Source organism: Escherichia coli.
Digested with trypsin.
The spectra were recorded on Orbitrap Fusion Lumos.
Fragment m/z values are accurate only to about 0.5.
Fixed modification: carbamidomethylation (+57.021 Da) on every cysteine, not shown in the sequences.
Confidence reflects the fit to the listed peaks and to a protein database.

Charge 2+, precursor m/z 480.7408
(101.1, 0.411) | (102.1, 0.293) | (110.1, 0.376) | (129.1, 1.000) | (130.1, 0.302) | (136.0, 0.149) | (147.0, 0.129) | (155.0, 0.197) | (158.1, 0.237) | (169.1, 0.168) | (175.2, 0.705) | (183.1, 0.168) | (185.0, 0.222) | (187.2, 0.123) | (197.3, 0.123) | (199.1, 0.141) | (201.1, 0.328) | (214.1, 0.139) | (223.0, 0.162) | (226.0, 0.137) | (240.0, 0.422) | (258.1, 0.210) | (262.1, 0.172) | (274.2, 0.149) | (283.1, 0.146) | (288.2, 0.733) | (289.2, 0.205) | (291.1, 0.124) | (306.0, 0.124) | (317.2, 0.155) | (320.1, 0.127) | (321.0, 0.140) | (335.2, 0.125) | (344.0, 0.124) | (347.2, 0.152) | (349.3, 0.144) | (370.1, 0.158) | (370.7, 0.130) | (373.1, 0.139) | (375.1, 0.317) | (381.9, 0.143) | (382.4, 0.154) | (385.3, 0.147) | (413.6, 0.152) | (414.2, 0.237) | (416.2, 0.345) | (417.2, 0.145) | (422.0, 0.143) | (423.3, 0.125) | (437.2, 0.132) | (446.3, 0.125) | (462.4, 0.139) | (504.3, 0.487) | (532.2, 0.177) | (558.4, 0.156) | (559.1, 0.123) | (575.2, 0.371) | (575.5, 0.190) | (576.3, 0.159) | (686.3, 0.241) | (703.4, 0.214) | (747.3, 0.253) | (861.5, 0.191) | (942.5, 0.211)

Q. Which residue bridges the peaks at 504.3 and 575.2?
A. The two peaks differ by 70.9; this matches alanine (A), residue mass 71.0.

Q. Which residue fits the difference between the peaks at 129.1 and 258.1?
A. It works out to 129.0, which fits glutamate (E) (residue mass 129.0).

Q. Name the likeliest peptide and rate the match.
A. GAEQAETVR
ID confidence: confident

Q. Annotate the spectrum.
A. a2 101.1 | b2 129.1 | y1-NH3 158.1 | y1 175.2 | b3-H2O 240.0 | b3 258.1 | y2 274.2 | y5++ 288.2 | y3 375.1 | y4 504.3 | y5 575.2 | y6 703.4